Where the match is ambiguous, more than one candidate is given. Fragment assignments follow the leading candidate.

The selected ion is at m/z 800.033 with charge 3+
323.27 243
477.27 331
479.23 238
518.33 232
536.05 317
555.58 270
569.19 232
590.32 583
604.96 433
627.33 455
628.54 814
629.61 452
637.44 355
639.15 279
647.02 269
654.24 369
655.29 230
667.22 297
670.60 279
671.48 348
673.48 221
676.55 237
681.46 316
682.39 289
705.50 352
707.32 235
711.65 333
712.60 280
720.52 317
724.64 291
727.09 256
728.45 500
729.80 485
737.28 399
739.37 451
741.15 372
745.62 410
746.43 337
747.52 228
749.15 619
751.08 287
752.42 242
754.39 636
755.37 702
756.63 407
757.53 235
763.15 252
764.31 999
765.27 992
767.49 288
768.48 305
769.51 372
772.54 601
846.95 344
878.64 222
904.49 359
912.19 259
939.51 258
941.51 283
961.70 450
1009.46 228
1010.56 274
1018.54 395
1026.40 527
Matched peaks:
477.27,y_4
590.32,y_5 +L
705.50,y_6 +D
939.51,y_8 +FS
1026.40,y_9 +S
639.15,y_11++ +SY
604.96,b_12++
729.80,b_14++ +YS
846.95,b_16++ +FS
904.49,b_17++ +D
673.48,y_12-H2O++
707.32,b_7-H3PO4
637.44,b_13-H3PO4++
754.39,b_15-H3PO4++
912.19,b_18-H3PO4++
Sequence: RLS[+79.9663]PPSSSAASSYSFSDLNSTR with an M+1 precursor
Conf.: tentative
Other candidates: RLSPPSSS[+79.9663]AASSYSFSDLNSTR with an M+1 precursor - doubtful; RLSPPS[+79.9663]SSAASSYSFSDLNSTR with an M+1 precursor - doubtful; RLSPPSS[+79.9663]SAASSYSFSDLNSTR with an M+1 precursor - doubtful
Localization is not certain.

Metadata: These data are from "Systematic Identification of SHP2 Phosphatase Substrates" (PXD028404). The sample was sourced from Homo sapiens. Recorded for this sample: strain: HEK293 SHP2 knockout; material: cells; genotype: SHP2 C459S/D425A substrate-trapping mutant. The digestion used trypsin. The instrument was LTQ Orbitrap Velos, and the fragmentation method was CID. Low-resolution MS/MS; allow 0.5 m/z on fragment masses.